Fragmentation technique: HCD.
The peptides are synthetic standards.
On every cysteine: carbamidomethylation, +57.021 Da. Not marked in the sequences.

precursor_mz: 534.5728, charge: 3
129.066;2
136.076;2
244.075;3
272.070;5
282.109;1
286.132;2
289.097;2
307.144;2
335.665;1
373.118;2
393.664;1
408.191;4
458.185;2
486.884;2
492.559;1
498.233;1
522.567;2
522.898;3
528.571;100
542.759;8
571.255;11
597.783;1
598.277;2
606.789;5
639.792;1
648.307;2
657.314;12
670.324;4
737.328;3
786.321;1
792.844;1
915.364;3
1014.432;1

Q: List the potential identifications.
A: QCTQREEVYTCK (confidence 0.99)

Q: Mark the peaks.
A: 307.144 -> y2; 408.191 -> y3; 571.255 -> y4; 286.132 -> y4^2; 670.324 -> y5; 335.665 -> y5^2; 542.759 -> y8^2; 606.789 -> y9^2; 657.314 -> y10^2; 737.328 -> y11^2; 289.097 -> b2; 597.783 -> y9-H2O^2; 598.277 -> y9-NH3^2; 648.307 -> y10-H2O^2; 272.070 -> b2-NH3; 373.118 -> b3-NH3; 786.321 -> b6-NH3; 393.664 -> b6-NH3^2; 915.364 -> b7-NH3; 458.185 -> b7-NH3^2; 1014.432 -> b8-NH3; 528.571 -> precursor-H2O^3; 136.076 -> Y immonium

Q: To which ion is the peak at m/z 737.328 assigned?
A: The peak at m/z 737.328 is y11^2: the last 11 residues (CTQREEVYTCK), charge 2+.

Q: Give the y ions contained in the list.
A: y2, y3, y4, y5, y8, y9, y10 and y11.

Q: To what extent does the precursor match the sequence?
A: Calculated m/z 534.5731 implies an error of -0.5 ppm.